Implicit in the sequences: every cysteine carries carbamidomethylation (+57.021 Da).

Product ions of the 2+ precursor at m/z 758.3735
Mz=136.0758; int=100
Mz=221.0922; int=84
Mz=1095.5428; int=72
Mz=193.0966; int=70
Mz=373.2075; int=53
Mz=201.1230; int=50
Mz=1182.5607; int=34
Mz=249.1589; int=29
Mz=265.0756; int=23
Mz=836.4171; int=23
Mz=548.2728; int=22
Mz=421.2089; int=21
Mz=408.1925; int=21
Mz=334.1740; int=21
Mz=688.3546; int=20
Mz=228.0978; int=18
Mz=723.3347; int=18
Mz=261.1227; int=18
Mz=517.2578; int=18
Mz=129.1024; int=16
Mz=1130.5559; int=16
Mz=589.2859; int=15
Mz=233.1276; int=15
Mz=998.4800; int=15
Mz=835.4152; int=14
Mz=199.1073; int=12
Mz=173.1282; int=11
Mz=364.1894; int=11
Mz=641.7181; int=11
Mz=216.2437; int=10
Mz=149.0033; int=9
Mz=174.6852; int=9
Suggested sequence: GYISPYFVTDPEK
How sure: 0.99
Other possibilities: none close
Elemental formula: C72H102N14O22
Monoisotopic mass: 1514.7293 Da
Bond coverage: 8 of 12
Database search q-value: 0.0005
Stretches of unproven order: G1-Y2, T9-D10, P11-K13
What each peak is: 129.1024 (y1-H2O) | 136.0758 (imm. Y) | 173.1282 (internal-IS-CO) | 193.0966 (a2) | 201.1230 (internal-IS) | 221.0922 (b2) | 233.1276 (internal-PY-CO) | 261.1227 (internal-PY) | 334.1740 (b3) | 364.1894 (internal-YIS) | 373.2075 (y3) | 408.1925 (internal-PYF) | 421.2089 (b4) | 548.2728 (y9++) | 589.2859 (y5) | 688.3546 (y6) | 723.3347 (internal-PYFVTD) | 835.4152 (y7) | 998.4800 (y8) | 1095.5428 (y9) | 1182.5607 (y10)

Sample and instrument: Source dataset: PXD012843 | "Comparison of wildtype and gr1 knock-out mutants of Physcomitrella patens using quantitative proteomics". Sample species: Physcomitrium patens. Recorded for this sample: material: protonema; treatment: high light; time: 1 h; mixed genotypes: wild type background (plastid roGFP2 sensor line) and gr1 knockout. The enzyme used for digestion was trypsin. The measurements used Q Exactive as the mass spectrometer and HCD for fragmentation.